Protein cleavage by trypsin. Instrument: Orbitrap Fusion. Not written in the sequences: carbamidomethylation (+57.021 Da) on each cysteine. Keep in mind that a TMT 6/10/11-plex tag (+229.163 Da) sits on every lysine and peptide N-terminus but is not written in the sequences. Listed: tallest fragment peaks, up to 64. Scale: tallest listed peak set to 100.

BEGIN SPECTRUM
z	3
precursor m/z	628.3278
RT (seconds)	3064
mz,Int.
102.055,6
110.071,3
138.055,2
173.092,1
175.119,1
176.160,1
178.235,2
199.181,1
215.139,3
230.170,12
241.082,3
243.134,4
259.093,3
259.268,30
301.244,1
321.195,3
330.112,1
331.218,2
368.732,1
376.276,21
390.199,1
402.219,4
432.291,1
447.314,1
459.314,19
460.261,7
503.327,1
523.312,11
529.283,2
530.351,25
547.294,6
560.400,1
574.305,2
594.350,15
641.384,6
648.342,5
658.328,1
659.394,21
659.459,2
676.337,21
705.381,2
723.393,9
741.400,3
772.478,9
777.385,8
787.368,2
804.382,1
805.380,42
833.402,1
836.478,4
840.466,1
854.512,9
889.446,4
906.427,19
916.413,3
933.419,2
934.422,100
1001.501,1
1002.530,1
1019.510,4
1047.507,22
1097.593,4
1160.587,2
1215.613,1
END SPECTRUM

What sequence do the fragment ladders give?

The precursor, m/z 628.3278 with charge state 3+, has neutral mass 1881.962 Da.

Starting from water plus a proton (19.018), the y series reads from the C-terminus:
y1 376.276: +357.258 = K(+229.16)
y2 523.312: +147.036 = M(+15.99)
y3 594.350: +71.038 = A
y4 723.393: +129.043 = E
y5 836.478: +113.085 = L/I
What remains between the final y ion and the whole peptide (MH+)? 1046.49 = an unassigned stretch

b series, read from the N-terminus, starting from a proton (1.007):
b1 331.218: +330.211 = T with the terminal +229.16
b2 460.261: +129.043 = E
b3 547.294: +87.033 = S
b4 676.337: +129.043 = E
b5 805.380: +129.043 = E
b6 934.422: +129.042 = E
b7 1047.507: +113.085 = L/I
b8 1160.587: +113.080 = L/I

Match: TESEEEILEAM(+15.99)K, calculated mass 1881.965 Da. The mass differences alone cannot distinguish L from I.

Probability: 99%
Marked peaks:
immonium E 102.055
int EI-CO 215.139
intact tag 230.170
int EE-H2O 241.082
int EI 243.134
int EE 259.093
b1 331.218
y1 376.276
y2-CH4SO 459.314
b2 460.261
y2 523.312
b3-H2O 529.283
y3-CH4SO 530.351
b3 547.294
y3 594.350
a4 648.342
b4-H2O 658.328
y4-CH4SO 659.394
b4 676.337
y4-H2O 705.381
y4 723.393
y5-CH4SO 772.478
a5 777.385
b5-H2O 787.368
b5 805.380
y5 836.478
a6 906.427
b6-H2O 916.413
b6 934.422
a7 1019.510
b7 1047.507
b8 1160.587